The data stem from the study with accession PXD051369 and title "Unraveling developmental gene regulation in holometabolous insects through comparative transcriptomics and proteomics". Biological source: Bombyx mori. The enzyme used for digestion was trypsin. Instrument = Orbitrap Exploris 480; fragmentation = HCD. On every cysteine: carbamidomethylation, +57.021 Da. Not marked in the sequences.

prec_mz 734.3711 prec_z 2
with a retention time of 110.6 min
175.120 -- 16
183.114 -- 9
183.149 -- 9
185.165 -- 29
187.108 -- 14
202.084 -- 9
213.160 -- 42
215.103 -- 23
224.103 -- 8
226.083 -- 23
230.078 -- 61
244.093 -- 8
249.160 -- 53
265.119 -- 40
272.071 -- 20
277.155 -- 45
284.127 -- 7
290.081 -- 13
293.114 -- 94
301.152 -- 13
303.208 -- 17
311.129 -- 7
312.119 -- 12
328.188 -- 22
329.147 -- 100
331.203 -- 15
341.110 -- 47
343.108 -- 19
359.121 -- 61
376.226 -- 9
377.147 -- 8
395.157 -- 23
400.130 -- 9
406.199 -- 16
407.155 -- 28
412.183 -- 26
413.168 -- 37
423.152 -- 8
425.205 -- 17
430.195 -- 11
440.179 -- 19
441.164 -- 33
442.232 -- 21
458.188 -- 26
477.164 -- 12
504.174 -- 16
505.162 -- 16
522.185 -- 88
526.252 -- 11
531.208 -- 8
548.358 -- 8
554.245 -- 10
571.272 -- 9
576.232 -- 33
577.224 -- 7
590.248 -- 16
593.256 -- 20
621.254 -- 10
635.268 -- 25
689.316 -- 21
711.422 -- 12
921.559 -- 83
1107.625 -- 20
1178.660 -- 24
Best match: ECAGEPLYLLFR
Conf.: fairly confident
Competing matches: nothing close
Modifications: only the fixed ones | Chemical formula: C67H102N16O19S | Mass error: +3.3 ppm | Share of listed intensity explained: 14% | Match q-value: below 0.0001 | Protein match: Sema domain-containing protein (A0A8R1WK73) | Species: Bombyx mori | Stretches of unproven order: E1-C2, G4-E5, P6-L7, L9-F11
Peak labels: y1+ at 175.120; y4+ at 548.358; y5+ at 711.422; y7+ at 921.559; y9+ at 1107.625; y10+ at 1178.660; b2+ at 290.081; b2-H2O+ at 272.071; b3-H2O+ at 343.108; b4-H2O+ at 400.130